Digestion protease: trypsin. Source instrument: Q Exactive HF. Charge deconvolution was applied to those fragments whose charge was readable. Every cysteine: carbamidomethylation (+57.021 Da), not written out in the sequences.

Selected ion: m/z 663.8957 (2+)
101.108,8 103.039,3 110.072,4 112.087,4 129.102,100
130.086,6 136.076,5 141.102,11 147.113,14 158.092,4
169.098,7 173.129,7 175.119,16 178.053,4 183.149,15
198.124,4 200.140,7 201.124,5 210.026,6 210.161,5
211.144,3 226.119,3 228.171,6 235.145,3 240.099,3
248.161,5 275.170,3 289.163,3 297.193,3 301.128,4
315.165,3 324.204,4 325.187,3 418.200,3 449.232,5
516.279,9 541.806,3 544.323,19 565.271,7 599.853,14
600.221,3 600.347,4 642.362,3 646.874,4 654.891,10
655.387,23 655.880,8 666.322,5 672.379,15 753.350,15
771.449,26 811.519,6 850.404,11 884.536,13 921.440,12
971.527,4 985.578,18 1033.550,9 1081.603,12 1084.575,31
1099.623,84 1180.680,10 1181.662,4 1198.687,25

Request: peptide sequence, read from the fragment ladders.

The precursor is at m/z 663.8957, its charge is 2+, and its neutral mass is 1325.777 Da.

Reading the y ions from the C-terminus, with water plus a proton (19.018) as the start:
y1 147.113: +128.095 = K
y2 248.161: +101.048 = T
y? 516.279: +268.118 = a gap (could be H + M, in either order)
y? 672.379: +156.100 = R
y? 771.449: +99.070 = V
y? 884.536: +113.087 = L/I
y? 985.578: +101.042 = T
y? 1099.623: +114.045 = N
y? 1198.687: +99.064 = V
From the final y ion to the whole peptide (MH+): 128.10 = K

The b ions, taken from the N-terminus, build up from a proton (1.007):
b2 228.171: +227.164 = a gap (could be K + V, in either order)
b? 811.519: +583.348 = residues not identified by this step
b? 1180.680: +369.161 = residues not identified by this step
From the last b ion to the whole peptide (MH+ - H2O): 128.09 = K

Combined: KVNTLVR(268.118 Da)TK. These steps give only the mass of each gap. L is written for L/I.

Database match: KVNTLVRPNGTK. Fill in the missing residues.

PNG accounts for the 268.118 gap (calc. 268.117).
Whole peptide: calculated 1325.778 Da, measured 1325.777.

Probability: 0.99
Peak labels: 101.108 -> a1; 112.087 -> R-NH3 immonium; 129.102 -> y1-H2O; 130.086 -> y1-NH3; 147.113 -> y1; 210.161 -> b2-H2O; 211.144 -> b2-NH3; 228.171 -> b2; 248.161 -> y2; 315.165 -> int(VNT); 324.204 -> b3-H2O; 325.187 -> b3-NH3; 516.279 -> y5; 541.806 -> y10-NH3²⁺; 599.853 -> y11²⁺; 654.891 -> precursor-H2O²⁺; 655.387 -> precursor-NH3²⁺; 672.379 -> y6; 771.449 -> y7; 811.519 -> b7; 884.536 -> y8; 985.578 -> y9; 1081.603 -> y10-H2O; 1099.623 -> y10; 1180.680 -> b11; 1181.662 -> y11-NH3; 1198.687 -> y11